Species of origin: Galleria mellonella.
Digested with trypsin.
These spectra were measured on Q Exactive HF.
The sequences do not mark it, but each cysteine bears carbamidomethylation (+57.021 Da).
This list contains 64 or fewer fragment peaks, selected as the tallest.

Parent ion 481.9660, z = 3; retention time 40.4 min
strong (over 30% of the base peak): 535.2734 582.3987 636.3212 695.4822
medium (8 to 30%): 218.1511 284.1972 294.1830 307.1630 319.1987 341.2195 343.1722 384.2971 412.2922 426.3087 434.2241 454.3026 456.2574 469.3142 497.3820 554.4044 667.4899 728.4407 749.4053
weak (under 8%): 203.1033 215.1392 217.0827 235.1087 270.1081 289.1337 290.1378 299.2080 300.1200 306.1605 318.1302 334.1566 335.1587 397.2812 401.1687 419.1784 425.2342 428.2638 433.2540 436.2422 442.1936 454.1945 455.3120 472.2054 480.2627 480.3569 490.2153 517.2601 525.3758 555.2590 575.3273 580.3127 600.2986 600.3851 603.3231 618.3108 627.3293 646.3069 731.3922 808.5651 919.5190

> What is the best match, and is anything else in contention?
1. KIGIIGLITTDTAK - 99%

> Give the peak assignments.
218.1511: y2, 319.1987: y3, 434.2241: y4, 535.2734: y5, 636.3212: y6, 749.4053: y7, 919.5190: y9, 299.2080: b3, 412.2922: b4, 525.3758: b5, 582.3987: b6, 695.4822: b7, 808.5651: b8, 455.3120: b9^2+, 517.2601: y5-18, 618.3108: y6-18, 731.3922: y7-18, 384.2971: a4, 497.3820: a5, 554.4044: a6, 667.4899: a7, 203.1033: int. TT, 215.1392: int. IT, 217.0827: int. TD, 284.1972: int. IGI, 300.1200: int. TTD-18, 318.1302: int. TTD, 341.2195: int. GIIG, 397.2812: int. IGII, 419.1784: int. TTDT
Likely interfering peptide: RGELFYYMHQQIIAR (4+, m/z 482.00): 343.1722: b3, 456.2574: b4, 600.3851: y5, 603.3231: b5, 728.4407: y6